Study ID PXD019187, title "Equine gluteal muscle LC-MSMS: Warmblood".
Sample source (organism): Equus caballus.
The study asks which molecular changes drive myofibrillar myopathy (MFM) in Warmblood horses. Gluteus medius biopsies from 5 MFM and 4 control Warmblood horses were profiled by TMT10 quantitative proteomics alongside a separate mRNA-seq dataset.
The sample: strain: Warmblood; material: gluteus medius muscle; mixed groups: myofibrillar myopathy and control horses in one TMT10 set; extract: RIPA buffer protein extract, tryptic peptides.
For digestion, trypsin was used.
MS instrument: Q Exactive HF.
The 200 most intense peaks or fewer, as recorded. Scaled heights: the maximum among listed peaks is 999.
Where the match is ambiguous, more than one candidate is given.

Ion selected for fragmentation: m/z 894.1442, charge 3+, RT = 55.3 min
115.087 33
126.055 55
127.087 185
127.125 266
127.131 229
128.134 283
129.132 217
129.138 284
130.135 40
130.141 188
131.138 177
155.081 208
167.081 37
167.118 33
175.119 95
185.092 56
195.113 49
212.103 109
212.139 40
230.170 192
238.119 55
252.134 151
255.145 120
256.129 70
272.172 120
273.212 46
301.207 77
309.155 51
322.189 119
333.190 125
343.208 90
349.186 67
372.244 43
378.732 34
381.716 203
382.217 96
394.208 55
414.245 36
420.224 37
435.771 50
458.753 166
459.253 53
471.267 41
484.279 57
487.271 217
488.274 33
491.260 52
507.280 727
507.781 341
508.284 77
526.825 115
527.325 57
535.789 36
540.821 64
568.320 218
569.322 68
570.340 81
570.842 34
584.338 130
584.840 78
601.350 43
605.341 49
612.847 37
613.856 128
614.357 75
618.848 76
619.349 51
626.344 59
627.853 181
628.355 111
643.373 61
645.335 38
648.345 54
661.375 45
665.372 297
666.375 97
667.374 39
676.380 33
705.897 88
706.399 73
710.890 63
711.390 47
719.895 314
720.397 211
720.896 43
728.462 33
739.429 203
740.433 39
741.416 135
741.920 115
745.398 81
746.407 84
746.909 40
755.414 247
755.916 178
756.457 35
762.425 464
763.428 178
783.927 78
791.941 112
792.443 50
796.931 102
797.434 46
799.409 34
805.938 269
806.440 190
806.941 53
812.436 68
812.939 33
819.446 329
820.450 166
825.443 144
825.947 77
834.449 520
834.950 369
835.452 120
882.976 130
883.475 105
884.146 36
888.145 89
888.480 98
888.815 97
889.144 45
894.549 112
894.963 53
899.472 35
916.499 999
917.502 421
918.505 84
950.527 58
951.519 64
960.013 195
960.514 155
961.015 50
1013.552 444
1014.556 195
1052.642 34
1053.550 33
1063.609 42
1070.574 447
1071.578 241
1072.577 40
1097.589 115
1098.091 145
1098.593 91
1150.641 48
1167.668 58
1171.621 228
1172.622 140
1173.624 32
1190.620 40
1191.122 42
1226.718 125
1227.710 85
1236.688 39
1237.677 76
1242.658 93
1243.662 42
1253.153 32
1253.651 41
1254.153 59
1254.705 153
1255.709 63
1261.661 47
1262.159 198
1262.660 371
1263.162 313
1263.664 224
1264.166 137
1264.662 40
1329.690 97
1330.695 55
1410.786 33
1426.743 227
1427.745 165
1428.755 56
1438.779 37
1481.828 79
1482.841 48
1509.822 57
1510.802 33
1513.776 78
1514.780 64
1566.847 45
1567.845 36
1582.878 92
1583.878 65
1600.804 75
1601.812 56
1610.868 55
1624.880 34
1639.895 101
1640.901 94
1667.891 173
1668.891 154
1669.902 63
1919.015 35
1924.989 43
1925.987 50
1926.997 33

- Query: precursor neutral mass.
  Applying (m/z − 1.00728) × 3 yields 2679.411 Da.

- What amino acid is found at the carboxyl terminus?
  R, arginine.

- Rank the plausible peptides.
  #1 [+229.1629]-AADRLPNLSSPSATGPPGPPPGAAPR: secure, 99%

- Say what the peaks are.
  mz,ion
175.119,y1
272.172,y2
343.208,y3
414.245,y4
471.267,y5
568.320,y6
665.372,y7
333.190,y7++
762.425,y8
381.716,y8++
819.446,y9
916.499,y10
458.753,y10++
1013.552,y11
507.280,y11++
1070.574,y12
535.789,y12++
1171.621,y13
1242.658,y14
1329.690,y15
1426.743,y16
1513.776,y17
1600.804,y18
1924.989,y21
1097.589,y23++
1190.620,y25++
301.207,b1
372.244,b2
487.271,b3
643.373,b4
322.189,b4++
756.457,b5
378.732,b5++
484.279,b7++
540.821,b8++
1167.668,b9
584.338,b9++
1254.705,b10
627.853,b10++
676.380,b11++
1438.779,b12
719.895,b12++
1509.822,b13
755.414,b13++
1610.868,b14
805.938,b14++
1667.891,b15
834.449,b15++
882.976,b16++
1919.015,b18
960.013,b18++
255.145,y2-NH3
648.345,y7-NH3
745.398,y8-NH3
899.472,y10-NH3
1053.550,y12-NH3
626.344,b4-NH3
739.429,b5-NH3
950.527,b7-NH3
1063.609,b8-NH3
1150.641,b9-NH3
1236.688,b10-H2O
1237.677,b10-NH3
618.848,b10-H2O++
710.890,b12-H2O++
746.407,b13-H2O++
796.931,b14-H2O++
825.443,b15-H2O++
273.212,a1
728.462,a5
1410.786,a12
1481.828,a13
1582.878,a14
1639.895,a15
888.145,parent-H2O+++
127.087,internal-GP-CO
155.081,internal-GP
167.081,internal-SP-H2O
167.118,internal-PP-CO
185.092,internal-SP
195.113,internal-PP
212.103,internal-PN
238.119,internal-PSA-H2O
252.134,internal-GPP
256.129,internal-PSA
309.155,internal-GPPG
349.186,internal-PPGP
394.208,internal-PPGAA
420.224,internal-PPPGA
491.260,internal-PPPGAA
230.170,tag ion
127.125,tag reporter
127.131,tag reporter
128.134,tag reporter
129.132,tag reporter
129.138,tag reporter
130.135,tag reporter
130.141,tag reporter
131.138,tag reporter
382.217,y8++ isotope
459.253,y10++ isotope
488.274,b3 isotope
507.781,y11++ isotope
508.284,y11++ 2nd isotope
569.322,y6 isotope
584.840,b9++ isotope
619.349,b10-H2O++ isotope
628.355,b10++ isotope
666.375,y7 isotope
667.374,y7 2nd isotope
711.390,b12-H2O++ isotope
720.397,b12++ isotope
720.896,b12++ 2nd isotope
740.433,b5-NH3 isotope
746.909,b13-H2O++ isotope
755.916,b13++ isotope
763.428,y8 isotope
797.434,b14-H2O++ isotope
806.440,b14++ isotope
806.941,b14++ 2nd isotope
820.450,y9 isotope
825.947,b15-H2O++ isotope
834.950,b15++ isotope
835.452,b15++ 2nd isotope
883.475,b16++ isotope
888.480,parent-H2O+++ isotope
888.815,parent-H2O+++ 2nd isotope
889.144,parent-H2O+++ 3rd isotope
917.502,y10 isotope
918.505,y10 2nd isotope
960.514,b18++ isotope
961.015,b18++ 2nd isotope
1014.556,y11 isotope
1071.578,y12 isotope
1072.577,y12 2nd isotope
1098.091,y23++ isotope
1098.593,y23++ 2nd isotope
1172.622,y13 isotope
1173.624,y13 2nd isotope
1191.122,y25++ isotope
1243.662,y14 isotope
1255.709,b10 isotope
1330.695,y15 isotope
1427.745,y16 isotope
1428.755,y16 2nd isotope
1482.841,a13 isotope
1514.780,y17 isotope
1583.878,a14 isotope
1601.812,y18 isotope
1640.901,a15 isotope
1668.891,b15 isotope
1669.902,b15 2nd isotope
1925.987,y21 isotope
1926.997,y21 2nd isotope

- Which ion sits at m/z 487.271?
  Peak at m/z 487.271, assigned b3: the first 3 residues (AAD), charge 1+.

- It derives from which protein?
  Target of myb1 membrane trafficking protein (TOM1, F6SCH8), residues 485 to 510.